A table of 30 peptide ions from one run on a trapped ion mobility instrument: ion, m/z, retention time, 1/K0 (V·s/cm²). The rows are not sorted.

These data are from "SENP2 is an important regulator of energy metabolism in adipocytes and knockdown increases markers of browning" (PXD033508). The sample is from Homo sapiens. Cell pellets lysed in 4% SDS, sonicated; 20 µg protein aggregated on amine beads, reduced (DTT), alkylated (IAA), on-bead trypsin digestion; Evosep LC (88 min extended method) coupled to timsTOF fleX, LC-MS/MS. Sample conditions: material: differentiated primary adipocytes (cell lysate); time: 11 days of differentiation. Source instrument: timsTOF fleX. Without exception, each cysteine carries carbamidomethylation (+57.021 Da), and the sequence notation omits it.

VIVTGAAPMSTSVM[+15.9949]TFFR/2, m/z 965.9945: 58.9 min, 1/K0 1.120
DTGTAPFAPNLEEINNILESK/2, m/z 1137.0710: 78.8 min, 1/K0 1.226
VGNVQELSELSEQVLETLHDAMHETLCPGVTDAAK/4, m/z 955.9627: 80.2 min, 1/K0 1.065
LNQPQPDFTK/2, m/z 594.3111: 11.3 min, 1/K0 0.880
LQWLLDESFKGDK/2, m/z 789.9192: 48.7 min, 1/K0 1.044
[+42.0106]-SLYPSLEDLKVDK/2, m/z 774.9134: 52.1 min, 1/K0 1.043
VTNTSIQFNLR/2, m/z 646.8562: 31.8 min, 1/K0 0.907
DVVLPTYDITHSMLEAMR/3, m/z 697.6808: 73.8 min, 1/K0 0.846
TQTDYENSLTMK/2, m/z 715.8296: 18.5 min, 1/K0 0.952
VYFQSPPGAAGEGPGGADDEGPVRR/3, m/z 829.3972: 23.6 min, 1/K0 0.900
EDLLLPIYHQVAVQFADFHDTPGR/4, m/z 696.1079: 77.9 min, 1/K0 0.916
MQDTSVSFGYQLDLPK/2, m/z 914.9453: 50.7 min, 1/K0 1.100
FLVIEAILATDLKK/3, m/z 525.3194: 78.3 min, 1/K0 0.827
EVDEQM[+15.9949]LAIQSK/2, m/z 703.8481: 13.0 min, 1/K0 0.945
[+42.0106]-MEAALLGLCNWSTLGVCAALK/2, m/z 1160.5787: 81.3 min, 1/K0 1.327
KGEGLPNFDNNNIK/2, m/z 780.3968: 21.2 min, 1/K0 0.987
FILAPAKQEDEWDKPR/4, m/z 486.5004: 27.8 min, 1/K0 0.806
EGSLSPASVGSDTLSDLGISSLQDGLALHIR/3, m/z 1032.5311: 77.7 min, 1/K0 1.195
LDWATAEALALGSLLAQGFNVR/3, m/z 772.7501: 81.4 min, 1/K0 1.056
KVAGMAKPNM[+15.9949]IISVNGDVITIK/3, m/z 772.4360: 37.4 min, 1/K0 0.930
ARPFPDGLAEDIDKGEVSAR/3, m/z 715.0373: 35.4 min, 1/K0 0.990
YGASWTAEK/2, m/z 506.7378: 11.2 min, 1/K0 0.799
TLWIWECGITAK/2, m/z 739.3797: 63.8 min, 1/K0 0.991
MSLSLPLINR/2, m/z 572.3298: 54.2 min, 1/K0 0.875
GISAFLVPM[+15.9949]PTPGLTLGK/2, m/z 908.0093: 61.9 min, 1/K0 1.103
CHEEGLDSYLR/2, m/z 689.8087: 23.4 min, 1/K0 0.941
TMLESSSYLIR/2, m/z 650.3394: 36.8 min, 1/K0 0.943
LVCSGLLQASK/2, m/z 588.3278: 22.0 min, 1/K0 0.897
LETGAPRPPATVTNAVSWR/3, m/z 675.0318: 31.8 min, 1/K0 0.858
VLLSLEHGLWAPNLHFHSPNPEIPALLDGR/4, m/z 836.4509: 67.5 min, 1/K0 0.997